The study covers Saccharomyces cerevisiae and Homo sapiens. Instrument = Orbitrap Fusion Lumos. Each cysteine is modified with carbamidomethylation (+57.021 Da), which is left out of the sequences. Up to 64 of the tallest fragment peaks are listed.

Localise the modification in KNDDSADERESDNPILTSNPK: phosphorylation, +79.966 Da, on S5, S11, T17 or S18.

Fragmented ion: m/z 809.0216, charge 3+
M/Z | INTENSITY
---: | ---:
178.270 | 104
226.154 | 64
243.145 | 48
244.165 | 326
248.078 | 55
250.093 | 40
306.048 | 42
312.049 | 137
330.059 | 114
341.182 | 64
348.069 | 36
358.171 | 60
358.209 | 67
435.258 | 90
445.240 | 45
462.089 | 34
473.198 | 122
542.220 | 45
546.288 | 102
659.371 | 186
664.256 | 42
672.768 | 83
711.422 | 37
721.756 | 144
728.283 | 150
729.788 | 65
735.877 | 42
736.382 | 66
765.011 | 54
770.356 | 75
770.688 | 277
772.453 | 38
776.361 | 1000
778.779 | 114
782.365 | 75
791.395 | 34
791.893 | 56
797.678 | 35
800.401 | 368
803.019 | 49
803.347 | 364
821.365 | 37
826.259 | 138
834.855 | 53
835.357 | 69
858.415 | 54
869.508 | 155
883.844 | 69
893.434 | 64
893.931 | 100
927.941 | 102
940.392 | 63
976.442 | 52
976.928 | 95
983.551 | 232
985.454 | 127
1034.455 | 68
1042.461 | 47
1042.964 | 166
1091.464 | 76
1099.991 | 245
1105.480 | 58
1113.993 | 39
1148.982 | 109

KNDDS(ph)ADERESDNPILTSNPK, with S5 as the site. The signal assigned to y(14) 2+ at 800.401, b(7) at 826.259 and y(16) 2+ at 893.434 is compatible with S5 and not with S11. y(6) at 659.371, y(14) 2+ at 800.401 and y(9) at 983.551 will fit S5 but will not fit T17. The evidence from y(6) at 659.371, y(14) 2+ at 800.401 and y(9) at 983.551 fits S5 and not S18.

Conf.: near certain, 99%
Assignments: 244.165 y(2) +PK | 358.209 y(3) +N | 445.240 y(4) +S | 546.288 y(5) +T | 659.371 y(6) +L | 772.453 y(7) +I | 869.508 y(8) +P | 435.258 y(8) 2+ | 983.551 y(9) +N | 735.877 y(13) 2+ | 800.401 y(14) 2+ +E | 893.434 y(16) 2+ +AD | 976.928 y(17) 2+ +S(ph) | 1148.982 y(20) 2+ +NDD | 243.145 b(2) +KN | 358.171 b(3) +D | 473.198 b(4) +D | 826.259 b(7) +S(ph)AD | 721.756 b(12) 2+ | 778.779 b(13) 2+ +N | 883.844 b(15) 2+ +PI | 940.392 b(16) 2+ +L | 226.154 y(2)-H2O | 341.182 y(3)-NH3 | 791.395 y(14)-H2O 2+ | 791.893 y(14)-NH3 2+ | 927.941 y(17)-H3PO4 2+ | 1042.964 y(19)-H3PO4 2+ | 1099.991 y(20)-H3PO4 2+ | 542.220 b(5)-H3PO4 | 728.283 b(7)-H3PO4 | 672.768 b(12)-H3PO4 2+ | 729.788 b(13)-H3PO4 2+ | 834.855 b(15)-H3PO4 2+ | 1042.461 b(19)-H3PO4 2+ | 776.361 parent-H3PO4 3+ | 803.019 parent-H2O 3+ | 803.347 parent-NH3 3+ | 736.382 y(13) 2+ 13C | 835.357 b(15)-H3PO4 2+ 13C | 893.931 y(16) 2+ 13C